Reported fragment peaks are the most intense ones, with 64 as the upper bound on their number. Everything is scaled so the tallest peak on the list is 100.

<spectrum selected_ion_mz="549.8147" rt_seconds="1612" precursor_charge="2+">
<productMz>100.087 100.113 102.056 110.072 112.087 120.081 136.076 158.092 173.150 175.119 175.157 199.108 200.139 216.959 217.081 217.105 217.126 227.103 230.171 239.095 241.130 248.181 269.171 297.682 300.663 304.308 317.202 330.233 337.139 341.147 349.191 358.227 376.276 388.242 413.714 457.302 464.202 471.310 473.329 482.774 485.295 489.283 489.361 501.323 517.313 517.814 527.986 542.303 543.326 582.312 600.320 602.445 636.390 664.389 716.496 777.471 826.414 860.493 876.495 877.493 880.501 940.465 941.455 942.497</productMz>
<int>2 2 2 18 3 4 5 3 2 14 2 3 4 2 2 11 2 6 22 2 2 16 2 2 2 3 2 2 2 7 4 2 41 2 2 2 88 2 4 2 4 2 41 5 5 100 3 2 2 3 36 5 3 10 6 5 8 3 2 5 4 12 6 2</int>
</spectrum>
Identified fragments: 175.12 -> y1, 317.20 -> b1, 388.24 -> b2, 501.32 -> b3, 664.39 -> b4, 777.47 -> b5, 158.09 -> y1-NH3, 473.33 -> a3, 636.39 -> a4, 517.81 -> precursor-CH4SO++, 112.09 -> imm. R-NH3, 136.08 -> imm. Y, 230.17 -> tag ion
Suggested sequence: [+229.1629]-SAIYLM[+15.9949]R
Conf.: 90%
PTMs: a TMT 6/10/11-plex tag on the N-terminus and oxidation on M6 | Molecular formula: C46[13C]4H84N11[15N]O13S | Precursor error: +3.9 ppm | Backbone bonds with an ion: 6 of 6 | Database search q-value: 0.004

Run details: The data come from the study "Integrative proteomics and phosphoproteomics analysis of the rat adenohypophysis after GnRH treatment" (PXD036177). Organism(s): Rattus norvegicus. Sample details: material: adenohypophysis; multiplexed conditions: negative control and GnRH (gonadorelin) treated. Cleaved with trypsin. Run on Q Exactive HF, fragmented with HCD.